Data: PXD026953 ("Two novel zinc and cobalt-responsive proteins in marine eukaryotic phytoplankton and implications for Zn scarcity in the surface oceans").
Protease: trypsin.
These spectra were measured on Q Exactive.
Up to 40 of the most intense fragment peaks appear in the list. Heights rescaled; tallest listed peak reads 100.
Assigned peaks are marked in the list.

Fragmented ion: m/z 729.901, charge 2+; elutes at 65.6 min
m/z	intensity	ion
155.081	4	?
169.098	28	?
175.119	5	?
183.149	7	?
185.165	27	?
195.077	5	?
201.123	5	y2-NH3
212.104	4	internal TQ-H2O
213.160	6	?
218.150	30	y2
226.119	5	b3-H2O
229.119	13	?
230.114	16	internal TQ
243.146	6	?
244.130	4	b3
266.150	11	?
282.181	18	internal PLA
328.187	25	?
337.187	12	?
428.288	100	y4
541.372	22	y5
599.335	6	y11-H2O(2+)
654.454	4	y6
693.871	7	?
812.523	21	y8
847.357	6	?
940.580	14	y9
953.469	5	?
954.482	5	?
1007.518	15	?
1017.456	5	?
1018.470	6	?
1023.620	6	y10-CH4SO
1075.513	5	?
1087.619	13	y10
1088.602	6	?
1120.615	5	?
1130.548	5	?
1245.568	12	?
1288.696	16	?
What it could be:
1. AATQM[+15.9949]QGTILPLAK - 99%
Molecular formula: C63H111N17O20S
Calculated monoisotopic mass: 1457.7912 Da
Backbone bonds with an ion: 8 of 13
Protein match: 60S ribosomal protein L13 (RL13e, B8C0K6)
Location: 151-164
Order not fixed by the main ion series: A1-T3, G7-T8, P11-L12, A13-K14
Further peaks fit a co-eluting peptide: APPAIYEGAVAAGAAK, charge 2, m/z 728.89; its peaks: b2 169.098, b3 266.150, b4 337.187, y11 1007.518, y14 1288.696